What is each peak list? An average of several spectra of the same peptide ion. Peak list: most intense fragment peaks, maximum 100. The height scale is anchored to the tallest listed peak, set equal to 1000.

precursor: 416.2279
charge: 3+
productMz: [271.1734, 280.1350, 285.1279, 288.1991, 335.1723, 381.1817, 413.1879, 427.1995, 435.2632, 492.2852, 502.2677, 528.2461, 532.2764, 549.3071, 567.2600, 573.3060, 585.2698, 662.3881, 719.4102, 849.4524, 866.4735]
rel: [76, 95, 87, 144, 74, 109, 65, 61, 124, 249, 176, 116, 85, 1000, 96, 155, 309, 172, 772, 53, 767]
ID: TAAHFGLGGFLR (prob. 0.99)
Modifications: none; Chemical formula: C58H87N17O14; Calculated monoisotopic mass: 1245.6618 Da; Matched intensity: 98%; Backbone bonds with an ion: 9 of 11; Residues whose order the peaks leave open: L11-R12
Ions assigned:
288.20	y(2)
435.26	y(3)
492.29	y(4)
549.31	y(5)
662.39	y(6)
719.41	y(7)
866.47	y(8)
502.27	y(9)^2
573.31	y(11)^2
381.18	b(4)
528.25	b(5)
585.27	b(6)
271.17	y(2)-17
532.28	y(5)-17
849.45	y(8)-17
567.26	b(6)-18
280.14	AAH internal
285.13	HF internal
413.19	AHFG internal
427.20	AAHF internal

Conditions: The sample was sourced from Zea mays. Fragmented by CID.